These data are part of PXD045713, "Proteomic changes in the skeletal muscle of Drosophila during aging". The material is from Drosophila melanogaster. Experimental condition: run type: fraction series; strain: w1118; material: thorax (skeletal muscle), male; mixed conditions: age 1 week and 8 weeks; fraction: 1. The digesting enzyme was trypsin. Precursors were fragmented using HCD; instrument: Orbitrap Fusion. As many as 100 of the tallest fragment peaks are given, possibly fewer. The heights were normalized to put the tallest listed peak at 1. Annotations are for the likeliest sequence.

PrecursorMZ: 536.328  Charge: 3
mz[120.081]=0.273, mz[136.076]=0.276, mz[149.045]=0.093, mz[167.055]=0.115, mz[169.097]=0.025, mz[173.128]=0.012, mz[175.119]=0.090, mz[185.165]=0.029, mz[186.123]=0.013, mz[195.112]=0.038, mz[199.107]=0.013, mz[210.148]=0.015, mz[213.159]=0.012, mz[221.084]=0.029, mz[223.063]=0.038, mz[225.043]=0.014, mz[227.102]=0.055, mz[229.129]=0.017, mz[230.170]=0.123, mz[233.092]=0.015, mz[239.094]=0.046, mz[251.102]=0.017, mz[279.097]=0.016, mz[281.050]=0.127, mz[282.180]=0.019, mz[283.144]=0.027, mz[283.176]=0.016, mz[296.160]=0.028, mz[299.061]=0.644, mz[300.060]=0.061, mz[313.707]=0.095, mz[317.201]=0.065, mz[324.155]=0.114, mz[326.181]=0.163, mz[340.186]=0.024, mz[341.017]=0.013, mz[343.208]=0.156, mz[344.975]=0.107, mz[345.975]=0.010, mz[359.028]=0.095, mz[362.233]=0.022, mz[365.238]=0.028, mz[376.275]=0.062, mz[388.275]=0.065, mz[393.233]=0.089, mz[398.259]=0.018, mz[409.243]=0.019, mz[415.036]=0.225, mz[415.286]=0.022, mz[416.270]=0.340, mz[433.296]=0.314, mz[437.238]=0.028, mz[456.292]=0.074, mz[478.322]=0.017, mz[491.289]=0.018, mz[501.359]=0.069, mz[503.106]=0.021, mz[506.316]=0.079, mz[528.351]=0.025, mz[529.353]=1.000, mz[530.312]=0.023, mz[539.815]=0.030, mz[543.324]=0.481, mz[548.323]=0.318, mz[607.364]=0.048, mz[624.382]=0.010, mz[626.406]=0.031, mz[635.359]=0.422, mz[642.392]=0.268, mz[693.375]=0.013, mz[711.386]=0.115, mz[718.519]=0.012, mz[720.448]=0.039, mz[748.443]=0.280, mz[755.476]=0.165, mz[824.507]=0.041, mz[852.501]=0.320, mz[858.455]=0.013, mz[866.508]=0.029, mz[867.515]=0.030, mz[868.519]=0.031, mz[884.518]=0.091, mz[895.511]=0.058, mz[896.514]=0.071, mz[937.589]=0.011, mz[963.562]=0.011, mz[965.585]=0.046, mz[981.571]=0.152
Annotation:
y1+ +R: 175.119
y3+ +PA: 343.208
y4+ +L: 456.292
y5+ +S: 543.324
y6+ +V: 642.392
y7+ +L: 755.476
y8+ +E: 884.518
y9+ +P: 981.571
y9++: 491.289
y10++ +P: 539.815
b1+ +[TMT6plex]-S: 317.201
b2+ +V: 416.270
b3+ +L: 529.353
b4+ +P: 626.406
b6+ +PE: 852.501
b7+ +L: 965.585
y2-NH3+: 229.129
y3-NH3+: 326.181
y6-H2O+: 624.382
y8-H2O+: 866.508
y9-H2O+: 963.562
b2-H2O+: 398.259
a2+: 388.275
a3+: 501.359
a6+: 824.507
a7+: 937.589
int(PA): 169.097
int(VL-CO): 185.165
int(PP): 195.112
int(PE-CO): 199.107
int(VL): 213.159
int(PE): 227.102
int(LPA): 282.180
int(PPE): 324.155
int(PEL): 340.186
int(LPPE): 437.238
intact tag: 230.170
y8-H2O+ M+1: 867.515
y8-H2O+ M+2: 868.519
Assignment: [TMT6plex]-SVLPPELVSLPAR (secure, 99%)
Chemical formula: C71[13C]4H128N17[15N]O20
Intensity explained: 49%
Backbone bonds with an ion: 11 of 12
From protein: Myosin heavy chain 95F (jar, Q01989)
Protein positions: 715-727
Organism: Drosophila melanogaster
Observed mass: 1605.962 Da